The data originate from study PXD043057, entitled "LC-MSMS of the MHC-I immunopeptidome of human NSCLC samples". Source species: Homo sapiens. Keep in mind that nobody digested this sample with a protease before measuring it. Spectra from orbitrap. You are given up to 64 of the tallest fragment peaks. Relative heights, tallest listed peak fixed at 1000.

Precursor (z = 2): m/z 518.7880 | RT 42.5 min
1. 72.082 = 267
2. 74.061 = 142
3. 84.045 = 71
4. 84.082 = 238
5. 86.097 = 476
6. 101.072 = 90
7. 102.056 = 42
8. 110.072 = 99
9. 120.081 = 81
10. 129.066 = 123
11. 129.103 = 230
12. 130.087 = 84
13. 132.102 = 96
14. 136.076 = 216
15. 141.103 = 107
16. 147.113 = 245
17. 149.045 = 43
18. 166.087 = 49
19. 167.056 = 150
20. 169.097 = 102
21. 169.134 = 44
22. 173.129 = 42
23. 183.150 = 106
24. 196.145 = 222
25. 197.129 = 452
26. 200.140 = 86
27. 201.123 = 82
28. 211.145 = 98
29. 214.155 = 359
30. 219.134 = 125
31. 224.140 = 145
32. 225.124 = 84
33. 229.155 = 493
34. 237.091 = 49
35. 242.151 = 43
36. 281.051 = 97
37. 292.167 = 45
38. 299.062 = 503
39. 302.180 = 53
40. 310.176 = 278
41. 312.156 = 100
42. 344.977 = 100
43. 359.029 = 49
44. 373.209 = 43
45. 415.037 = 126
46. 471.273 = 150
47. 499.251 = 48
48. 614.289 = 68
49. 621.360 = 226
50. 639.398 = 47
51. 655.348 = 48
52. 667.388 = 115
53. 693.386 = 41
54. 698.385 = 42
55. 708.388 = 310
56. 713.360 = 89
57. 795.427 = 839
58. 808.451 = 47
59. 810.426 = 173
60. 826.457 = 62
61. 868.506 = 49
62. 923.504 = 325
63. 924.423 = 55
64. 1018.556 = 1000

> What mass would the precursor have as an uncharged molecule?
Taking the proton mass 1.00728 off the m/z and then multiplying by 2 gives 1035.561 Da.

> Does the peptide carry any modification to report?
No, none to report.

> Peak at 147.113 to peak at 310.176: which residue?
A gap of 163.063 fits tyrosine (Y), residue mass 163.063.

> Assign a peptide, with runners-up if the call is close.
QISSTPLYK (very strong, 99%)

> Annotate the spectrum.
147.113 [y1 +K], 310.176 [y2 +Y], 621.360 [y5 +TPL], 708.388 [y6 +S], 795.427 [y7 +S], 242.151 [b2 +QI], 129.103 [y1-18], 130.087 [y1-17], 292.167 [y2-18], 302.180 [y5-18^2+], 224.140 [b2-18], 225.124 [b2-17], 312.156 [b3-17], 499.251 [b5-18], 101.072 [a1], 214.155 [a2], 74.061 [T immonium], 84.045 [Q-17 immonium], 84.082 [K-17 immonium], 86.097 [L/I immonium], 136.076 [Y immonium]

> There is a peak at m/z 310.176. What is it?
The peak at m/z 310.176 is y2: the last 2 residues (YK), charge 1+.

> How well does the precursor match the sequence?
Compared with the calculated m/z (518.7873), the error amounts to +1.3 ppm.